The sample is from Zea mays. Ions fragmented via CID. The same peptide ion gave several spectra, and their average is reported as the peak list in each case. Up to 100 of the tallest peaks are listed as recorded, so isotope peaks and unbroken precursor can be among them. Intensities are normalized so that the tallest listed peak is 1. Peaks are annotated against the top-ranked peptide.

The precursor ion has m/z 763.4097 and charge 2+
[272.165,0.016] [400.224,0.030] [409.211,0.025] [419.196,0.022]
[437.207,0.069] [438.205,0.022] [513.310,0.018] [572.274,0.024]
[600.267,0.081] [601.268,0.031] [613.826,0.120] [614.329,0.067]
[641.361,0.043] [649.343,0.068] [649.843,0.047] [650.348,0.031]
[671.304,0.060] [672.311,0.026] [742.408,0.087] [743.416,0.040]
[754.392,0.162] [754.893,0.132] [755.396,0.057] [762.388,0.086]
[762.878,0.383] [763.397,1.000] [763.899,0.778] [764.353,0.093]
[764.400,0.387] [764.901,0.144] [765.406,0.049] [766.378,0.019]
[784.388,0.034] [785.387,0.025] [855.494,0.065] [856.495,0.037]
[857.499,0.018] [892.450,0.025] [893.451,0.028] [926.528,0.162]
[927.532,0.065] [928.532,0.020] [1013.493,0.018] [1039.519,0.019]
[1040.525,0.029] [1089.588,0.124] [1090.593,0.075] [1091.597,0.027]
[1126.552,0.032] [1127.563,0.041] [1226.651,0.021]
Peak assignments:
272.165: y2 +PR
400.224: y3 +Q
513.310: y4 +I
641.361: y5 +Q
742.408: y6 +T
855.494: y7 +L
926.528: y8 +A
1089.588: y9 +Y
1226.651: y10 +H
613.826: y10^2
649.343: y11^2 +A
437.207: b4
600.267: b5 +Y
671.304: b6 +A
784.388: b7 +L
1013.493: b9 +TQ
419.196: b4-H2O
766.378: b7-H2O
409.211: a4
572.274: a5
754.392: parent-H2O^2
763.397: parent^2
438.205: b4 isotope
601.268: b5 isotope
614.329: y10^2 isotope
649.843: y11^2 isotope
650.348: y11^2 2nd isotope
672.311: b6 isotope
743.416: y6 isotope
754.893: parent-H2O^2 isotope
755.396: parent-H2O^2 2nd isotope
763.899: parent^2 isotope
764.400: parent^2 2nd isotope
764.901: parent^2 3rd isotope
785.387: b7 isotope
856.495: y7 isotope
857.499: y7 2nd isotope
927.532: y8 isotope
928.532: y8 2nd isotope
1090.593: y9 isotope
1091.597: y9 2nd isotope
What it could be:
1. EVAHYALTQIQPR [high]
Elemental formula: C68H108N20O20
Residues the ladder does not order: E1-V2, P12-R13